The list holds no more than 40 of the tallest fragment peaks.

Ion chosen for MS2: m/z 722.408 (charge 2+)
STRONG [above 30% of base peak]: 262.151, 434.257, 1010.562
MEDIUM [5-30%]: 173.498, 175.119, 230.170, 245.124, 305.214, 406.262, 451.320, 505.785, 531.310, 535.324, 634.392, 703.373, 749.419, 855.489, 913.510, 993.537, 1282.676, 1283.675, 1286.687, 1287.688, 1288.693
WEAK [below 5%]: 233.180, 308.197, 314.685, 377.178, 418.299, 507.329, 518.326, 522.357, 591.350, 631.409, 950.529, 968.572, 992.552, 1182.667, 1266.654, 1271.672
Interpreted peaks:
- y1, 175.119
- y2-NH3, 245.124
- y2, 262.151
- whole tag, 305.214
- internal PPL, 308.197
- y3, 377.178
- a1, 406.262
- b1, 434.257
- y10++, 505.785
- b2, 531.310
- internal PPLGGL, 535.324
- y7, 703.373
- b6, 855.489
- y9, 913.510
- b7, 968.572
- y10-H2O, 992.552
- y10-NH3, 993.537
- y10, 1010.562
- b9, 1182.667
Top hit: (tmtpro)-EPPLGGLVDSR (0.99)
Mods: a TMTpro tag on the N-terminus
Theoretical neutral mass: 1442.8054 Da
Intensity explained: 67%
Protein's organism: Rattus norvegicus
Stretches of unproven order: P3-L4

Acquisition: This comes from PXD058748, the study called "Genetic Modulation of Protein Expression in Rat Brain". The sample comes from Rattus norvegicus. Proteolysis: trypsin. MS2 spectra: HCD, acquired on Orbitrap Fusion.